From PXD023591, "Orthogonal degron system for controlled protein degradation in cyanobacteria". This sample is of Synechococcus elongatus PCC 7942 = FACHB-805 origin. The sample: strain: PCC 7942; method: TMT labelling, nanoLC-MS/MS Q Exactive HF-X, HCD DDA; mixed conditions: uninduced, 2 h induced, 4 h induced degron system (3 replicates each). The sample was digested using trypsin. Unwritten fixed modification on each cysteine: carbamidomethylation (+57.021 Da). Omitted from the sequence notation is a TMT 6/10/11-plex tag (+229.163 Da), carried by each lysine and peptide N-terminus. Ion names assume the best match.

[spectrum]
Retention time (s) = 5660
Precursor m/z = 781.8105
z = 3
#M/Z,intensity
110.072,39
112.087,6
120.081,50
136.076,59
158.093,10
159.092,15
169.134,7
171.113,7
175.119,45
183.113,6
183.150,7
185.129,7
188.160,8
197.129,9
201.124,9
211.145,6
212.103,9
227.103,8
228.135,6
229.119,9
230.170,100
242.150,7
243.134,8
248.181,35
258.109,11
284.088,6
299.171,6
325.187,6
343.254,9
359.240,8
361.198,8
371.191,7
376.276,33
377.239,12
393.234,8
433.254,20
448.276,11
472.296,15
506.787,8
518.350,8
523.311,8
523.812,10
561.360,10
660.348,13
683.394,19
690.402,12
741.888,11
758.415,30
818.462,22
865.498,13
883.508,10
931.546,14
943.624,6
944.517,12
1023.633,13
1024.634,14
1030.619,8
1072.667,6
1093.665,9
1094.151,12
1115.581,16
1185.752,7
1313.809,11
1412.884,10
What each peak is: immonium R-NH3 (112.087) | immonium F (120.081) | cleaved tag (230.170) | internal QLG (299.171) | internal LEQ (371.191) | y1 (376.276) | b1 (377.239) | b2 (448.276) | b3 (561.360) | b4 (690.402) | b5 (818.462) | b6 (931.546) | y6 (943.624) | b7 (1030.619) | y7 (1072.667) | y8 (1185.752) | y9 (1313.809) | y10 (1412.884)
Top hit: FALEQLVQLELQLGRK, near certain
Molecular formula: C102[13C]8H185N25[15N]2O28 | Explained intensity: 35% | Cleavages seen: 11 of 15 | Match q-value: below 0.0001 | Organism: Synechococcus elongatus